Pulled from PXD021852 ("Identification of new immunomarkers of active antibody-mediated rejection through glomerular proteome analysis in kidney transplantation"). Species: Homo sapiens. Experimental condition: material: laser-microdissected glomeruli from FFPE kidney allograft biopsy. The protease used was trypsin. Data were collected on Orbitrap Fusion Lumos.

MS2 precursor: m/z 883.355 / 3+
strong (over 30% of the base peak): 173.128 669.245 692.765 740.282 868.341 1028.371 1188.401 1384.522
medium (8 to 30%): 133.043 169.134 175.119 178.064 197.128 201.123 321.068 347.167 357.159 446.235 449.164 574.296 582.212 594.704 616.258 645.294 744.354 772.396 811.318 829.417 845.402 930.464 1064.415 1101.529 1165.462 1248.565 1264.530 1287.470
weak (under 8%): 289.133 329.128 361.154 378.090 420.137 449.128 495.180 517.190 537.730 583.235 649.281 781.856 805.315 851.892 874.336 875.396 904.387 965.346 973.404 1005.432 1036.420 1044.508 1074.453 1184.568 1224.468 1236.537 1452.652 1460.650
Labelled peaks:
- 175.119: y1
- 495.180: y3
- 582.212: y4
- 669.245: y5
- 740.282: y6
- 811.318: y7
- 868.341: y8
- 1028.371: y9
- 1188.401: y10
- 594.704: y10++
- 1287.470: y11
- 1384.522: y12
- 692.765: y12++
- 1224.468: y20++
- 201.123: b2
- 361.154: b3
- 649.281: b5
- 845.402: b7
- 1005.432: b8
- 1165.462: b9
- 583.235: b9++
- 1264.530: b10
- 1460.650: b12
- 173.128: a2
- 1236.537: a10
- 169.134: internal PV-CO
- 197.128: internal PV
- 289.133: internal C(+57.02)K
- 321.068: internal C(+57.02)C(+57.02)
- 357.159: internal PVC(+57.02)
- 378.090: internal C(+57.02)C(+57.02)G
- 420.137: internal VC(+57.02)C(+57.02)
- 449.128: internal C(+57.02)C(+57.02)GA
- 449.164: internal C(+57.02)C(+57.02)K
- 517.190: internal PVC(+57.02)C(+57.02)
- 616.258: internal PVC(+57.02)C(+57.02)V
- 133.043: immonium C(cam)
Matches:
#1 TVC(+57.02)C(+57.02)KPVC(+57.02)C(+57.02)VPVC(+57.02)C(+57.02)GAASSC(+57.02)C(+57.02)R (very strong)
Mods: carbamidomethylation on C3, carbamidomethylation on C4, carbamidomethylation on C8, carbamidomethylation on C9, carbamidomethylation on C13, carbamidomethylation on C14, carbamidomethylation on C20 and carbamidomethylation on C21; Chemical formula: C100H170N34O34S8; Intensity explained: 73%; Protein: Keratin-associated protein 10-11 (KRTAP10-11, P60412); Protein's organism: Homo sapiens; Precursor neutral mass: 2647.043 Da